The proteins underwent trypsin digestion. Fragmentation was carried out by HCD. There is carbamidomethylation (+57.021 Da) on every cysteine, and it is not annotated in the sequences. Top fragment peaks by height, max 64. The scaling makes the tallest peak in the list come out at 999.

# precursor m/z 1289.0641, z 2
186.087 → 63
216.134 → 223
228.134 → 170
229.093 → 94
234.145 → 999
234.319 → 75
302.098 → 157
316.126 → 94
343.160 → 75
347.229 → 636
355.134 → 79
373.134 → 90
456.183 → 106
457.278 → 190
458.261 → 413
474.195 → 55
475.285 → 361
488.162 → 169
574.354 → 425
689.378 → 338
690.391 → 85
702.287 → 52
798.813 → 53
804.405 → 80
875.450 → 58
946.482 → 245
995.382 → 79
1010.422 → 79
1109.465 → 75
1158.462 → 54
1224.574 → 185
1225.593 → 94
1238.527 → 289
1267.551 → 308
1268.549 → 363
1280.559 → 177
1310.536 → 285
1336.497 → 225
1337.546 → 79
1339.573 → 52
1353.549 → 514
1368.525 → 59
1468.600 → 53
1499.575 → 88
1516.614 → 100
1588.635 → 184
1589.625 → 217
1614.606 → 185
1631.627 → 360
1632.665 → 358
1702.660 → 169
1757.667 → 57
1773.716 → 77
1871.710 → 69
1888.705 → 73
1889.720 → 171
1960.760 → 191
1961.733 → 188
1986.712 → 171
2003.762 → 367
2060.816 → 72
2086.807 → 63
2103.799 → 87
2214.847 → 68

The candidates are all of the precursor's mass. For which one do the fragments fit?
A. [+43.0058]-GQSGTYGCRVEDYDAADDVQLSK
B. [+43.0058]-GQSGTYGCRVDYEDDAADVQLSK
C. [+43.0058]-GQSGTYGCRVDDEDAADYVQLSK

A: [+43.0058]-GQSGTYGCRVEDYDAADDVQLSK. Tally of matched b and y ions: 22 for A, 15 for B and 11 for C.

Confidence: 99%
Fragment matches: [(234.145, "y(2)"), (347.229, "y(3)"), (475.285, "y(4)"), (574.354, "y(5)"), (689.378, "y(6)"), (804.405, "y(7)"), (875.450, "y(8)"), (946.482, "y(9)"), (1224.574, "y(11)"), (229.093, "b(2)"), (316.126, "b(3)"), (474.195, "b(5)"), (1010.422, "b(9)"), (1109.465, "b(10)"), (1238.527, "b(11)"), (1353.549, "b(12)"), (1516.614, "b(13)"), (1631.627, "b(14)"), (1702.660, "b(15)"), (1773.716, "b(16)"), (1888.705, "b(17)"), (2003.762, "b(18)"), (216.134, "y(2)-H2O"), (457.278, "y(4)-H2O"), (458.261, "y(4)-NH3"), (355.134, "b(4)-H2O"), (456.183, "b(5)-H2O"), (1336.497, "b(12)-NH3"), (1499.575, "b(13)-NH3"), (1614.606, "b(14)-NH3"), (1871.710, "b(17)-NH3"), (1986.712, "b(18)-NH3"), (1280.559, "parent-NH3(2+)"), (228.134, "internal VQ"), (302.098, "internal ADD"), (343.160, "internal DVQ"), (373.134, "internal DAAD")]